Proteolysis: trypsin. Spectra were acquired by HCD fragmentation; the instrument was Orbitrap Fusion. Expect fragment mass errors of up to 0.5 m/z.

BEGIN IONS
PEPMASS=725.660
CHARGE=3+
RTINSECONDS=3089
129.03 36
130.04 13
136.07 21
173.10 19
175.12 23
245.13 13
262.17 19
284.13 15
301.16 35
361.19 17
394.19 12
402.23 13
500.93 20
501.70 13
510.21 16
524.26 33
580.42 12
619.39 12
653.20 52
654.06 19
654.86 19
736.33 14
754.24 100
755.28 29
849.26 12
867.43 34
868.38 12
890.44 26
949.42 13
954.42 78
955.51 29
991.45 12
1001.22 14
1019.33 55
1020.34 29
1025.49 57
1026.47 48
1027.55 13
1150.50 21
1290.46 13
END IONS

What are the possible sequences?
YHTSQTGDEMASLTEYVSR, probability 99%

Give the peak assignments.
136.07 Y immonium | 175.12 y1 | 245.13 y2-NH3 or b4^2+ | 262.17 y2 | 301.16 b2 | 361.19 y3 | 402.23 b3 | 510.21 b9^2+ | 524.26 y4 | 653.20 y5 | 654.06 y5 13C | 736.33 y6-H2O | 754.24 y6 | 755.28 y6 13C | 867.43 y7 | 868.38 y7 13C | 890.44 b8 | 954.42 y8 | 955.51 y8 13C | 1001.22 b18^2+ | 1019.33 b9 | 1020.34 b9 13C | 1025.49 y9 | 1150.50 b10 | 1290.46 b12-H2O